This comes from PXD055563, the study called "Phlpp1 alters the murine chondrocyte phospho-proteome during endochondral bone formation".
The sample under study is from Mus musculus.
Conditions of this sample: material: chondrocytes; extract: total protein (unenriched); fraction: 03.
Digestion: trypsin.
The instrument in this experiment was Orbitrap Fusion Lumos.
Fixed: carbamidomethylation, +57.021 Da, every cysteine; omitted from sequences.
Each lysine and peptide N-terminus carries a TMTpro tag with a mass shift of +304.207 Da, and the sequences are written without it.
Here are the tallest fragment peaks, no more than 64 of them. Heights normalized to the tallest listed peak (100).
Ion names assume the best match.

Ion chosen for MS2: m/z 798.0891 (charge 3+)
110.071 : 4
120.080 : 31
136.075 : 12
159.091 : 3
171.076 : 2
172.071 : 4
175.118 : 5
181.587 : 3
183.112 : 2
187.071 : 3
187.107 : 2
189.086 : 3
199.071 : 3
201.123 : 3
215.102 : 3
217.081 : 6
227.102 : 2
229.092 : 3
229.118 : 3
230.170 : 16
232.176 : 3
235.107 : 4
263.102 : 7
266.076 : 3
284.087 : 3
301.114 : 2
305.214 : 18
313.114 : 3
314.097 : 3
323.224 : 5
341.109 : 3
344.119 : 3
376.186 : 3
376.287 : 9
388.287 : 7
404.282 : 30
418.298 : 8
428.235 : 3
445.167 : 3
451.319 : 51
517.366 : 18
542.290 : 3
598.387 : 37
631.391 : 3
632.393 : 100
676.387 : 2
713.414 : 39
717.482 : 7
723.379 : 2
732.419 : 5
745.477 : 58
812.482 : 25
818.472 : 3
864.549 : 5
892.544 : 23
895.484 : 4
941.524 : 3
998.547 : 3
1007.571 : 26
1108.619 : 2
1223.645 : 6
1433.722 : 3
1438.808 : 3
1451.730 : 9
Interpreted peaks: {"120.08": "Imm-F", "172.07": "internal GN", "187.07": "internal GE", "187.11": "internal VD-CO", "189.09": "internal DT-CO", "199.07": "internal DT-H2O", "201.12": "internal ID-CO", "215.10": "internal VD", "217.08": "internal DT", "229.09": "internal GNG", "229.12": "internal ID", "235.11": "internal FD-CO", "263.10": "internal FD", "301.11": "internal NGE", "305.21": "cleaved tag", "344.12": "internal DGNG", "376.19": "internal DIF", "376.29": "a1", "404.28": "b1", "451.32": "y1", "517.37": "b2", "598.39": "y2", "632.39": "b3", "713.41": "y3", "717.48": "a4", "745.48": "b4", "812.48": "y4", "864.55": "a5", "892.54": "b5", "941.52": "y5", "998.55": "y6", "1007.57": "b6", "1108.62": "b7", "1223.65": "b8", "1433.72": "b11-H2O", "1451.73": "b11"}
Matches:
1) VIDIFDTDGNGEVDFK	0.99
PTMs: only the fixed ones; Chemical formula: C95[13C]14H168N20[15N]4O35; Explained intensity: 83%; Bonds covered: 14 of 15; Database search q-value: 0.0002; Organism: Mus musculus; Residues the ladder does not order: G9-N10